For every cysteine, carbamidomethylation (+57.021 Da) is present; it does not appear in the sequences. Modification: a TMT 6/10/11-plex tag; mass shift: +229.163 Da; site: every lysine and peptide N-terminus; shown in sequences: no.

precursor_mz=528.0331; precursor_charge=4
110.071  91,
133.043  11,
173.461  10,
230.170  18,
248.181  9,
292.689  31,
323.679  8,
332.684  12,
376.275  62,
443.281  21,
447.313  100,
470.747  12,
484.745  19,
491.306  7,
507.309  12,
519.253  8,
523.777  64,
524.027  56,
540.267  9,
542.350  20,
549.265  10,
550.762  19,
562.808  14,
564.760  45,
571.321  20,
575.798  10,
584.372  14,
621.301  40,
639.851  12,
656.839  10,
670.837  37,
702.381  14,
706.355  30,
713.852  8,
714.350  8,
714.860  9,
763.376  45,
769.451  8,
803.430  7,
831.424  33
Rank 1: VNVCEHCLVANHAK [very strong]
Modified residues: only the fixed ones
Formula: C84[13C]8H151N25[15N]2O25S2
Theoretical neutral mass: 2108.1025 Da
Mass error: +0.4 ppm
Backbone bonds with an ion: 12 of 13
Protein match: Zinc finger protein-like 1 (ZFPL1, O95159)
Residues: 21-34
Protein's organism: Homo sapiens
Neutral mass: 2108.103 Da
Annotated peaks: 110.071 (imm H), 133.043 (imm C(cam)), 230.170 (intact tag), 292.689 (y3++), 376.275 (y1), 443.281 (b2), 447.313 (y2), 484.745 (b6++), 491.306 (y7++), 523.777 (p-NH3++++), 524.027 (p-NH3++++ isotope), 542.350 (b3), 562.808 (y8-NH3++), 564.760 (b7++), 571.321 (y8++), 584.372 (y3), 621.301 (b8++), 639.851 (y9++), 670.837 (b9++), 702.381 (b4), 706.355 (b10++), 763.376 (b11++), 769.451 (y5), 803.430 (a5), 831.424 (b5)

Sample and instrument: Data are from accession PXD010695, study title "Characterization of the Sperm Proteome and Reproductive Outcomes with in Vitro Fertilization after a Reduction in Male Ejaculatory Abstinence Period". The sample originates from Homo sapiens. Recorded for this sample: material: sperm from semen; clinical group: normal. The digest was prepared with trypsin. Fragmentation was carried out by HCD, with Orbitrap Fusion as the instrument.